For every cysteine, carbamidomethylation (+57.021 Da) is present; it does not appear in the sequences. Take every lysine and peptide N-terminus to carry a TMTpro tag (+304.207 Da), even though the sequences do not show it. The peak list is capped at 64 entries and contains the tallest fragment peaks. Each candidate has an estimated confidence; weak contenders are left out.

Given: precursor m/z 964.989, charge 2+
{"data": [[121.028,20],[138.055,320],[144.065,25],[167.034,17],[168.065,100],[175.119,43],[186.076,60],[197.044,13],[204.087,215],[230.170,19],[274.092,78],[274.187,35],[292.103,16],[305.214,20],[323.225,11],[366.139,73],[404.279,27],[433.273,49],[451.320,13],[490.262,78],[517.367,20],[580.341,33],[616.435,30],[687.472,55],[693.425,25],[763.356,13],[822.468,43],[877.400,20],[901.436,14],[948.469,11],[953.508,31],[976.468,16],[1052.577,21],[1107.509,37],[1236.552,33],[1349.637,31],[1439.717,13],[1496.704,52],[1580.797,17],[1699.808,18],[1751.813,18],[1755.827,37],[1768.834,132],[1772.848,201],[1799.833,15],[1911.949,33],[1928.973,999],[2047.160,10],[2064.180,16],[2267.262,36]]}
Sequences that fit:
1. QFIEMVNGTDSEVR (very strong)
PTMs: only the fixed ones; Molecular formula: C76[13C]7H134N20[15N]2O28S; Monoisotopic mass: 1927.9634 Da; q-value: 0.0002; Observed mass: 1927.963 Da; Residues whose order the peaks leave open: G8-D10, S11-E12
Explained peaks: y1 175.119; y2 274.187; y4 490.262; y7 763.356; y8 877.400; y9 976.468; y10 1107.509; y11 1236.552; y12 1349.637; y13 1496.704; b1 433.273; b2 580.341; b3 693.425; b4 822.468; b5 953.508; b6 1052.577; b10 1439.717; precursor 1928.973; intact tag 305.214

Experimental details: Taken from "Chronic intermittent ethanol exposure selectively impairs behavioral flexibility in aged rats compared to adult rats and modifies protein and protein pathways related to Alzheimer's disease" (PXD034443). Taxonomy: Rattus norvegicus. Experimental condition: material: hippocampus; time: young adult (8 weeks old at start); tmt mix: ethanol gavage and water gavage rats; fraction: 22. Digested with trypsin. Tandem mass spectra were obtained on Q Exactive HF.